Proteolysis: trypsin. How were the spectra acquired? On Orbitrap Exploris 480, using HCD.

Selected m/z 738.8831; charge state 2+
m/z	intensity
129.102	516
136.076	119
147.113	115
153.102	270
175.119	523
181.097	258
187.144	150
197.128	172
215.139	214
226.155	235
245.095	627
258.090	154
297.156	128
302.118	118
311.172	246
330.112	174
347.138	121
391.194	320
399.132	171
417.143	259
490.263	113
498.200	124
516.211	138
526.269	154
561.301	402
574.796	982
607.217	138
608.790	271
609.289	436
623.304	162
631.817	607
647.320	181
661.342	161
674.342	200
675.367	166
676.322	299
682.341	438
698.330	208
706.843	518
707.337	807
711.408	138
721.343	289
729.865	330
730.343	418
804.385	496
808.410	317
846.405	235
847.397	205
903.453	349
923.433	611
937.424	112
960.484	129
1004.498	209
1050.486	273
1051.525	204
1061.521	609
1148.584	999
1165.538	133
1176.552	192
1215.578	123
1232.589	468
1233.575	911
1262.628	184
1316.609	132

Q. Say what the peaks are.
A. y1 +R 175.119; y5 661.342; y6 +F 808.410; y7 +D 923.433; y8 +K 1051.525; y8++ 526.269; y9 +P 1148.584; y9++ 574.796; y10 +N 1262.628; y10++ 631.817; y11++ +T 682.341; b2 +IT 215.139; y10-NH3++ 623.304; b2-H2O 197.128; b3-H2O 311.172; a2 187.144; KDF internal 391.194

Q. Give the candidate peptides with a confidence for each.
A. ITNPKDFWNVSR (prob. 99%)

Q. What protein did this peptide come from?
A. Chromosome partition protein Smc (DWX27_11250, A0AAQ0LMA8, Bacteroides intestinalis), residues 274 to 285 (shared; other genes: 2).